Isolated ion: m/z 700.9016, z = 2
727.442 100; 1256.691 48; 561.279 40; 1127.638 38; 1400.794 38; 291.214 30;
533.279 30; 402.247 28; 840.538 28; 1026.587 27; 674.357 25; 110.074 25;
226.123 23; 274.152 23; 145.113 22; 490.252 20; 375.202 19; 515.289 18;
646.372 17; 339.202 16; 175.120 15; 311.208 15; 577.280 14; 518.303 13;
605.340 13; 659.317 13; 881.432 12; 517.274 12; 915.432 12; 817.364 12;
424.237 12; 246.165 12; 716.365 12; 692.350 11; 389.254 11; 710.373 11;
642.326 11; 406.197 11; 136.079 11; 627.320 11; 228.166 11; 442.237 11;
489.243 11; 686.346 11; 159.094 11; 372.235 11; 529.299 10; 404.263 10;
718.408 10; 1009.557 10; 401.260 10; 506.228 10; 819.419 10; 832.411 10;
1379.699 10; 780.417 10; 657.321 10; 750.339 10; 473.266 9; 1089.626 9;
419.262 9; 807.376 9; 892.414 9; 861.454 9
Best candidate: (+144.10)-ETWLPGAILTR
How sure: near certain
Calculated mass: 1399.7945 Da | Precursor error: -4.2 ppm | Backbone bonds with an ion: 6 of 10 | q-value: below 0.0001 | Source protein: Protein nucleotidyltransferase YdiU (ydiU, A0A2W1K6Q3) | Taxon: Acidithiobacillus ferrooxidans | Precursor neutral mass: 1399.789 Da | Order not shown by the fragments: P5-I8, L9-T10
Ions assigned: 727.442: y7, 561.279: b3, 1127.638: y10, 1400.794: precursor, 533.279: a3, 840.538: y8, 674.357: b4, 274.152: b1, 375.202: b2, 646.372: a4, 339.202: internal LPGA, 175.120: y1, 389.254: y3, 159.094: imm. W

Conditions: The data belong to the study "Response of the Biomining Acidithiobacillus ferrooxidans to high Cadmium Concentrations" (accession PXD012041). The sample originates from Acidithiobacillus ferrooxidans ATCC 53993. Sample conditions: strain: ATCC 53993; material: cells; itraq mix: control (114), adapted to 100 mM CdSO4 (115), 60 min shock in 75 mM CdSO4 (116). Proteins were subjected to digestion with trypsin. Mass spectrometer: TripleTOF 5600.